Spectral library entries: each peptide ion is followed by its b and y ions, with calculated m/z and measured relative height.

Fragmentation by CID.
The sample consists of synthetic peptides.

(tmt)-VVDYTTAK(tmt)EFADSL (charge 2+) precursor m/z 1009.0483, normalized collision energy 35
1688.8580 (50) y13
1589.7897 (40) y12
1474.7627 (150) y11
1336.7877 (20) b8
1311.6993 (40) y10
1210.6517 (30) y9
1109.6040 (40) y8
1038.5669 (40) y7
979.5298 (20) b7
943.5010 (130) b13^2+
908.4927 (30) b6
899.9850 (999) b12^2+
842.4716 (150) b11^2+
807.4450 (200) b5
733.4188 (110) b9^2+
706.3973 (40) b4
668.8975 (70) b8^2+
543.3340 (250) b3
428.3070 (30) b2
329.2386 (40) b1

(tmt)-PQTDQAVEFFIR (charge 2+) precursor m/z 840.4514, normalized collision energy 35
1505.7838 (180) b11
1392.6997 (130) b10
1353.6797 (30) y11
1245.6312 (120) b9
1225.6212 (150) y10
1124.5735 (160) y9
1098.5629 (579) b8
1009.5466 (789) y8
969.5203 (280) b7
881.4880 (130) y7
870.4518 (310) b6
810.4509 (150) y6
799.4147 (140) b5
711.3824 (180) y5
677.3435 (30) y11^2+
671.3562 (999) b4
582.3398 (539) y4
562.7904 (10) y9^2+
556.3292 (110) b3
505.2769 (30) y8^2+
455.2816 (130) b2
441.2476 (10) y7^2+
435.2714 (120) y3
327.2230 (110) b1
288.2030 (40) y2

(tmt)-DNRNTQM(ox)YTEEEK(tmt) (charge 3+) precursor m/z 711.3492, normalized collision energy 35
894.4252 (999) y12^2+
878.8859 (250) b12^2+
864.4512 (250) y5
814.3646 (250) b11^2+
763.4035 (250) y4
749.8433 (500) b10^2+
685.3220 (999) b9^2+
634.3609 (749) y3
505.3183 (500) y2
376.2757 (250) y1
345.1971 (500) b1

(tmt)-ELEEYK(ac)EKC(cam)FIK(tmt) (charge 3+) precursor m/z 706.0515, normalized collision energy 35
1320.6885 (10) b8
1223.7019 (30) y7
1063.5509 (20) b6
1053.5964 (170) y6
924.5538 (30) y5
893.4454 (30) b5
879.4709 (50) y11^2+
870.9395 (370) b11^2+
822.9289 (50) y10^2+
814.3974 (460) b10^2+
796.4589 (749) y4
758.4076 (70) y9^2+
740.8632 (270) b9^2+
730.3821 (40) b4
693.8863 (90) y8^2+
660.8479 (929) b8^2+
636.4282 (529) y3
612.3546 (80) y7^2+
601.3395 (100) b3
596.8004 (30) b7^2+
532.2791 (50) b6^2+
527.3018 (30) y6^2+
489.3598 (709) y2
472.2969 (90) b2
398.7331 (60) y4^2+
376.2757 (999) y1
359.2128 (200) b1

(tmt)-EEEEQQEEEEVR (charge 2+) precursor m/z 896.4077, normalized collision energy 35
1617.6965 (310) b11
1518.6281 (779) b10
1433.6027 (350) y11
1389.5856 (460) b9
1304.5601 (529) y10
1260.5430 (719) b8
1175.5175 (599) y9
1131.5004 (909) b7
1046.4749 (410) y8
1002.4578 (739) b6
918.4163 (130) y7
874.3992 (829) b5
790.3577 (270) y6
746.3406 (999) b4
717.3050 (20) y11^2+
661.3151 (629) y5
652.7837 (10) y10^2+
617.2980 (779) b3
532.2725 (430) y4
488.2554 (549) b2
403.2299 (230) y3
359.2128 (340) b1
274.1874 (280) y2

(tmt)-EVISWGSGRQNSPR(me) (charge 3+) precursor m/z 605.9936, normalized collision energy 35
1358.6924 (10) y12
1201.6527 (10) b9
1045.5516 (70) b8
988.5301 (110) b7
972.4969 (30) y9
901.4981 (250) b6
844.4766 (240) b5
828.4435 (170) y7
814.4232 (669) b13^2+
771.4220 (40) y6
765.8967 (999) b12^2+
729.3840 (699) y13^2+
722.3807 (539) b11^2+
679.8499 (340) y12^2+
665.3593 (170) b10^2+
658.3973 (959) b4
623.3078 (250) y11^2+
615.3209 (350) y5
579.7917 (290) y10^2+
571.3653 (989) b3
487.2623 (420) y4
458.2812 (639) b2
414.7254 (140) y7^2+
386.2146 (50) y6^2+
373.2194 (170) y3
359.2128 (410) b1
308.1641 (80) y5^2+
286.1874 (170) y2
244.1348 (20) y4^2+
189.1346 (130) y1
187.1133 (20) y3^2+

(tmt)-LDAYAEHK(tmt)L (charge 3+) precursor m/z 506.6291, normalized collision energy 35
892.4614 (764) b6
826.4984 (29) y5
763.4188 (441) b5
755.4613 (88) y4
693.8927 (147) b8^2+
692.3817 (411) b4
626.4187 (470) y3
588.3165 (29) y8^2+
530.8030 (294) y7^2+
529.3184 (235) b3
515.2638 (529) b7^2+
495.2845 (118) y6^2+
489.3598 (999) y2
458.2812 (441) b2
413.7528 (206) y5^2+
378.2343 (59) y4^2+
343.2543 (29) b1
313.7130 (705) y3^2+

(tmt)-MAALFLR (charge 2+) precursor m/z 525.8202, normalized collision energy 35
876.5215 (420) b6
763.4374 (999) b5
690.4297 (390) y6
619.3926 (120) y5
616.3690 (689) b4
548.3555 (60) y4
503.2849 (280) b3
435.2714 (50) y3
432.2478 (110) b2
361.2107 (200) b1
288.2030 (30) y2
175.1190 (250) y1

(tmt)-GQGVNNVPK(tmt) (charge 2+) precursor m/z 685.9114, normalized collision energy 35
1084.6312 (10) y8
995.5472 (20) b8
956.5726 (70) y7
899.5512 (220) y6
898.4944 (639) b7
800.4828 (240) y5
799.4260 (300) b6
572.3969 (90) y3
571.3401 (150) b4
542.8193 (10) y8^2+
473.3285 (999) y2
472.2717 (130) b3
450.2792 (10) y6^2+
415.2502 (70) b2
376.2757 (110) y1
287.1917 (30) b1